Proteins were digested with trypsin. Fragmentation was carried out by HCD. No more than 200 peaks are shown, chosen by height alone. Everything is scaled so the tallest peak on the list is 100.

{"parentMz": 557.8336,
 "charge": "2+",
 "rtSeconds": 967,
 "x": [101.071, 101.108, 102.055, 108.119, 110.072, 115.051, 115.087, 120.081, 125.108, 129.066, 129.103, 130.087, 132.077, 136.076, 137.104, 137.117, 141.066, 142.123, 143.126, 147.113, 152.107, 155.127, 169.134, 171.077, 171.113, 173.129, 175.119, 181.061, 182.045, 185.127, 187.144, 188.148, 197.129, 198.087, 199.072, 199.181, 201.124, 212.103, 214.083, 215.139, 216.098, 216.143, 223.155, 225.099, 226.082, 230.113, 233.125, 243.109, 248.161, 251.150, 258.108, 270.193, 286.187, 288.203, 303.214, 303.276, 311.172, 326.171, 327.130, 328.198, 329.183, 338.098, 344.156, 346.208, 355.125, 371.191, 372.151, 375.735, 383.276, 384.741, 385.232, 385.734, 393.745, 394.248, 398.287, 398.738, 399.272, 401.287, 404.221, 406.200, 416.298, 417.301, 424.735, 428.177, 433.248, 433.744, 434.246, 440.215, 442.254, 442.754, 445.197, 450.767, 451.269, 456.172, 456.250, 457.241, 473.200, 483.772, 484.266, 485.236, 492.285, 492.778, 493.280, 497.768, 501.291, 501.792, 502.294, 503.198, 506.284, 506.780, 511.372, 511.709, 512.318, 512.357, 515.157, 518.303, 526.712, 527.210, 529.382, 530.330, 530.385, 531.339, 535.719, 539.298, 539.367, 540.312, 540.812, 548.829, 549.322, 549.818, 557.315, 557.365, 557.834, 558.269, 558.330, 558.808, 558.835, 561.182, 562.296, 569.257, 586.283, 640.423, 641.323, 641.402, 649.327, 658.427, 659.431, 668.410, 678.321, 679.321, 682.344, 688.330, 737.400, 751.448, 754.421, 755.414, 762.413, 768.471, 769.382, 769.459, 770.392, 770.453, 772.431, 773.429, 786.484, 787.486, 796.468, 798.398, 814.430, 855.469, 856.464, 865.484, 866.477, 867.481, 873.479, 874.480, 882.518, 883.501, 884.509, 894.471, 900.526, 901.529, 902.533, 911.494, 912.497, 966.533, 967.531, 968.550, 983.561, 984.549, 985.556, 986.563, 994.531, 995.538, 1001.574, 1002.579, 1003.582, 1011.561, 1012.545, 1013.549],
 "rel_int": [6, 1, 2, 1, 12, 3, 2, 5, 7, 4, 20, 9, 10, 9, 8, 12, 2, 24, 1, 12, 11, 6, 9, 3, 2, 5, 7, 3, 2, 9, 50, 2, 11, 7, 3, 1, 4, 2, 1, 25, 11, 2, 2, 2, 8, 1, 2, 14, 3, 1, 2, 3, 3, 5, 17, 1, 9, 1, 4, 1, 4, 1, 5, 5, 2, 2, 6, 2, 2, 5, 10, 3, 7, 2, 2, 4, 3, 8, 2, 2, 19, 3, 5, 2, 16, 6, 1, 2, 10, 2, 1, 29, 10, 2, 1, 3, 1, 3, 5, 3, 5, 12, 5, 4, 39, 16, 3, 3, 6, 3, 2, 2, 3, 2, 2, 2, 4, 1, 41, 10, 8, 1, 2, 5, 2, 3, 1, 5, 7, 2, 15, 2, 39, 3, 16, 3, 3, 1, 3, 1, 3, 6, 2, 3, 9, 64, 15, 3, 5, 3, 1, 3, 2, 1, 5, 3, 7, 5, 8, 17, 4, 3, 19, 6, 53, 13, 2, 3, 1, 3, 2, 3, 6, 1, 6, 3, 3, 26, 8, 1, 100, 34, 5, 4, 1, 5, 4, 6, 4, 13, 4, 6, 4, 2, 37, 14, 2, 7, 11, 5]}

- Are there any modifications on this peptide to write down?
  None.

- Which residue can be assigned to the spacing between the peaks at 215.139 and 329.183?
  The spacing comes out at 114.044. That corresponds to asparagine (N), residue mass 114.043.

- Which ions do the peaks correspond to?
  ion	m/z
Q immonium	101.071
K immonium	101.108
E immonium	102.055
y1-H2O	129.103
y1-NH3	130.087
y1	147.113
a2	187.144
a2 isotope	188.148
b2-H2O	197.129
int TN-H2O	198.087
b2	215.139
int TN	216.098
b2 isotope	216.143
int QE-CO	230.113
int NQ	243.109
int QE	258.108
int LR	270.193
y2-NH3	286.187
y2	303.214
b3-H2O	311.172
b3	329.183
int TNQ	344.156
int QEL	371.191
int NQE	372.151
int LLR	383.276
y6-H2O++	384.741
y6-NH3++	385.232
y6-NH3++ isotope	385.734
y6++	393.745
y6++ isotope	394.248
y3-H2O	398.287
y3-NH3	399.272
y3	416.298
y3 isotope	417.301
b4-NH3	440.215
y7-NH3++	442.254
y7-NH3++ isotope	442.754
y7++	450.767
y7++ isotope	451.269
b4	457.241
int TNQE	473.200
int NQEL	485.236
y8-H2O++	492.285
y8-NH3++	492.778
y8-NH3++ isotope	493.280
y8++	501.291
y8++ isotope	501.792
y8++ 2nd isotope	502.294
y4-H2O	511.372
int ELLR	512.318
y4-NH3	512.357
y4	529.382
y4 isotope	530.385
p-H2O++	548.829
p-NH3++	549.322
p-NH3++ isotope	549.818
p++	557.834
b5-NH3	569.257
b5	586.283
y5-NH3	641.402
y5	658.427
y5 isotope	659.431
b6-NH3	682.344
y6-H2O	768.471
y6-NH3	769.459
y6	786.484
y6 isotope	787.486
y7-H2O	882.518
y7-NH3	883.501
y7-NH3 isotope	884.509
y7	900.526
y7 isotope	901.529
y7 2nd isotope	902.533
b8	968.550
y8-H2O	983.561
y8-NH3	984.549
y8-NH3 isotope	985.556
y8	1001.574
y8 isotope	1002.579
y8 2nd isotope	1003.582

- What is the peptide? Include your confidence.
  #1 LTNQELLRK | 0.99

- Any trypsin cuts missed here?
  1 missed: after R8.